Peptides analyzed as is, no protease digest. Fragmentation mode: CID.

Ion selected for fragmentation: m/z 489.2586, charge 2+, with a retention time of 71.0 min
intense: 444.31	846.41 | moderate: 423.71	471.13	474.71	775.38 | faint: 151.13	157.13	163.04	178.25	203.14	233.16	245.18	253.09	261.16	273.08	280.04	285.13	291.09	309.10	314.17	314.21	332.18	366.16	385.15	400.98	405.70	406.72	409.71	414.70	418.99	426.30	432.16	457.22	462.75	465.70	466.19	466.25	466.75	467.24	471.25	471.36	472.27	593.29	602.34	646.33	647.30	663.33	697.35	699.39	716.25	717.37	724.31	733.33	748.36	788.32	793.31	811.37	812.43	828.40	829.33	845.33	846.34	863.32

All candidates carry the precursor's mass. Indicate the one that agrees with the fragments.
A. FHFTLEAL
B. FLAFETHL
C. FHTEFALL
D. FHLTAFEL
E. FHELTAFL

Result: A, FHFTLEAL. The number of matched b and y ions is 7 for A, 5 for B, 5 for C, 4 for D and 3 for E.

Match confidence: 99%
Peaks accounted for:
203.14,y2
285.13,b2
314.17,y3-H2O
332.18,y3
414.70,b7-H2O++
423.71,b7++
646.33,b5
775.38,b6
812.43,y7-H2O
828.40,b7-H2O
846.41,b7